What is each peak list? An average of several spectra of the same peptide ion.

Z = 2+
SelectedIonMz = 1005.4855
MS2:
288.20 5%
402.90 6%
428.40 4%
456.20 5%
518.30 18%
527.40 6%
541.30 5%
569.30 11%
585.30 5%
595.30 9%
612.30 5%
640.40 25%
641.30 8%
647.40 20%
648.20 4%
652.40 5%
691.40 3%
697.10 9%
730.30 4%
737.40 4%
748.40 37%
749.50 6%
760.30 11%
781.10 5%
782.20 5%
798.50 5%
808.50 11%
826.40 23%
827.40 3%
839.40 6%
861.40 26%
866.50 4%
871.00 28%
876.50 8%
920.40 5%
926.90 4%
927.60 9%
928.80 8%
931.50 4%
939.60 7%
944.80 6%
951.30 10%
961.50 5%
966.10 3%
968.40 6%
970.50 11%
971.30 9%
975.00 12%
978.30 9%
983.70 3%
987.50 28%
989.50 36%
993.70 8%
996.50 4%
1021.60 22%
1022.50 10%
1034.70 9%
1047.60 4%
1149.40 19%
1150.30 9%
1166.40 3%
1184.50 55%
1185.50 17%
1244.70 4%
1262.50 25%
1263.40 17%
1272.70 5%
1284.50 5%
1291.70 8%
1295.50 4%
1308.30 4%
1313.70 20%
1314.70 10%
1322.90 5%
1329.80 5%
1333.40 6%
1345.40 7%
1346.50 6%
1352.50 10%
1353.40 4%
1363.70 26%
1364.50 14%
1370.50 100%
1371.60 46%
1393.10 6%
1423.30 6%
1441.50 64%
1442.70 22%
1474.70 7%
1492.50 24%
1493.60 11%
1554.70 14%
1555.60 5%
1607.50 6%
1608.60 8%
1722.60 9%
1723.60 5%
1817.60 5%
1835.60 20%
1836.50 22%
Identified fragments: 1370.50 is y11+ | 1441.50 is y12+ | 1184.50 is y9+ | 1371.60 is y11+ M+1 | 748.40 is y6+ | 989.50 is b9+ | 871.00 is y14++ | 1363.70 is b12+ | 861.40 is y7+ | 1262.50 is b11+ | 640.40 is b6+ | 1492.50 is b13+ | 826.40 is b8+ | 1021.60 is y8+ | 1442.70 is y12+ M+1 | 1313.70 is y10+ | 647.40 is y5+ | 1149.40 is b10+ | 518.30 is y4+ | 1185.50 is y9+ M+1 | 1263.40 is b11+ M+1 | 1364.50 is b12+ M+1 | 1554.70 is y13+ | 808.50 is b8-H2O+ | 1493.60 is b13+ M+1 | 569.30 is b5+ | 1352.50 is y11-H2O+ | 1314.70 is y10+ M+1 | 1022.50 is y8+ M+1 | 1150.30 is b10+ M+1 | 1722.60 is b15+ | 927.60 is y15++ | 641.30 is b6+ M+1 | 1474.70 is b13-H2O+ | 749.50 is y6+ M+1 | 541.30 is a5+ | 1555.60 is y13+ M+1 | 798.50 is a8+ | 456.20 is b4+ | 612.30 is a6+ | 288.20 is y2+ | 961.50 is a9+ | 1723.60 is b15+ M+1 | 730.30 is y6-H2O+ | 1244.70 is b11-H2O+ | 996.50 is parent-H2O++ | 1295.50 is y10-H2O+ | 1353.40 is y11-H2O+ M+1 | 827.40 is b8+ M+1 | 1166.40 is y9-H2O+
Rank 1: GVIWIAGEYC(cam)LTEDDIR
Certainty: 0.99
Modified residues: carbamidomethylation on C10
Chemical formula: C89H136N22O29S
Calculated mass: 2008.9564 Da
Matched intensity: 71%
Cleavages seen: 13 of 16
From protein: Coatomer subunit beta (sec26, Q9UUF7)
Residues: 449-465

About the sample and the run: Biological source: Schizosaccharomyces pombe. Peptides were fragmented with CID. Fragments were measured at unit resolution, so match them within 0.5 m/z.